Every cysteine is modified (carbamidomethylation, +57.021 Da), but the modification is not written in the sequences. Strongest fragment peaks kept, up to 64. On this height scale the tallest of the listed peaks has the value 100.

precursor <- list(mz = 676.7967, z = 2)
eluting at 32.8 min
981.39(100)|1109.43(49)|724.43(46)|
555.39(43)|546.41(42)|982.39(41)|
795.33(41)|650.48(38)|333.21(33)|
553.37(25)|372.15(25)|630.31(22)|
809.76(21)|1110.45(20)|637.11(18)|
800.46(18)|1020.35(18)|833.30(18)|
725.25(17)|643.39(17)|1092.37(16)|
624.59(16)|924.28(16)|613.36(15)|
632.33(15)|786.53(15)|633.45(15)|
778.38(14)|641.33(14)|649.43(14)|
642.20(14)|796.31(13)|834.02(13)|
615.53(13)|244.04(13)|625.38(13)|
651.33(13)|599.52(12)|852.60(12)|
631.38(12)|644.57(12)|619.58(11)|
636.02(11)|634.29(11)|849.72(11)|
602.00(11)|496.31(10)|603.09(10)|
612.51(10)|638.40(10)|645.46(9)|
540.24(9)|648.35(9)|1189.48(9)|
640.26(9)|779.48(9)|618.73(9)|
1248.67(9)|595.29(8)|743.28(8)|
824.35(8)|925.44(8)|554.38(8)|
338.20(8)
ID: NEQGEQNGYWK
How sure: 99%
PTMs: none
Theoretical neutral mass: 1351.5793 Da
Cleavages seen: 7 of 10
Residues whose order the peaks leave open: N1-E2, Q6-N7, W10-K11
Fragment ions: b2 at 244.04, y2 at 333.21, b3 at 372.15, y3 at 496.31, b5-H2O at 540.24, y9-H2O++ at 546.41, y4 at 553.37, y4 iso1 at 554.38, y9++ at 555.39, y6 at 795.33, y6 iso1 at 796.31, y7 at 924.28, y7 iso1 at 925.44, y8 at 981.39, y8 iso1 at 982.39, b9 at 1020.35, y9 at 1109.43, y9 iso1 at 1110.45, b10-NH3 at 1189.48

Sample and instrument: Sampled organism(s): Trypanosoma cruzi Dm28c. The sample: strain: Dm28c; genotype: wild type. The digestion used trypsin. What were the spectra measured on? LTQ Orbitrap XL ETD. Fragments were measured at unit resolution, so match them within 0.5 m/z.